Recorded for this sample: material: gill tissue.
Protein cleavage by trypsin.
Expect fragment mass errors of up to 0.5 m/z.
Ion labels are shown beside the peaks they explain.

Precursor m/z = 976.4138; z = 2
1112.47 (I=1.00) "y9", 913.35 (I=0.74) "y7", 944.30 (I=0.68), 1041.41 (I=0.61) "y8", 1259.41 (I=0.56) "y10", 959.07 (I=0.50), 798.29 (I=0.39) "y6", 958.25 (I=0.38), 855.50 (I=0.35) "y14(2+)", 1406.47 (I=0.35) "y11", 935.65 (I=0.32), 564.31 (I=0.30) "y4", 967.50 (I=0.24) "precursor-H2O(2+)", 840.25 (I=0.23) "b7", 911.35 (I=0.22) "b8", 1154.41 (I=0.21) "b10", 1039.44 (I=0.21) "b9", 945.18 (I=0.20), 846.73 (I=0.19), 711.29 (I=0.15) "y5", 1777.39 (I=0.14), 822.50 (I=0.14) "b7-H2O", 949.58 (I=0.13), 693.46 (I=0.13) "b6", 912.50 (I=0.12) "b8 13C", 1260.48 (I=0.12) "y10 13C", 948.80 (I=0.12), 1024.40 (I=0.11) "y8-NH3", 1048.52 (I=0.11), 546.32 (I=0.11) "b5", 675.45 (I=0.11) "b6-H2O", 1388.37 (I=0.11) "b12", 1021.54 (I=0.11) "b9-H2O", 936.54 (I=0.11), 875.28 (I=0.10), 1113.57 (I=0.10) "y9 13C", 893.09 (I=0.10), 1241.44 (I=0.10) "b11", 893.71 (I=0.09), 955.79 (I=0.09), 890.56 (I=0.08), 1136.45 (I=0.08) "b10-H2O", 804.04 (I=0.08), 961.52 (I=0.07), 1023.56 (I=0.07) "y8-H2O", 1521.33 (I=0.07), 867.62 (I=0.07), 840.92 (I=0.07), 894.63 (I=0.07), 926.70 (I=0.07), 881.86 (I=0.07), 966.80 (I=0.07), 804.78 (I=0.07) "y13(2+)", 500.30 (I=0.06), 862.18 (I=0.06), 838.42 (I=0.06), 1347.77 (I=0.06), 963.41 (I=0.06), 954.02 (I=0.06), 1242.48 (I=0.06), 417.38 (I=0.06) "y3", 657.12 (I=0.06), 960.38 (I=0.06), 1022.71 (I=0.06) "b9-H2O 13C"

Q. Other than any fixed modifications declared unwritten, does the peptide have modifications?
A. Yes. Reportable: oxidation on M12 and oxidation on M13.

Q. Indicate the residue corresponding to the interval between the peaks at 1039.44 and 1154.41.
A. The gap comes to 114.97. The residue that fits is aspartate (D), residue mass 115.03.

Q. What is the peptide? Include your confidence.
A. {"LETSDFFAQDSM(+15.99)M(+15.99)QNR": "99%"}

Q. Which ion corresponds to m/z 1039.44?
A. The ion b9 gives the peak at m/z 1039.44; it corresponds to the first 9 residues (LETSDFFAQ), charge 1+.

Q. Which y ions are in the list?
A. y3, y4, y5, y6, y7, y8, y9, y10, y11, y13 and y14.

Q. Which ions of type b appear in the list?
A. b5, b6, b7, b8, b9, b10, b11 and b12.

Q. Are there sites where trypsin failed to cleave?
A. None were missed.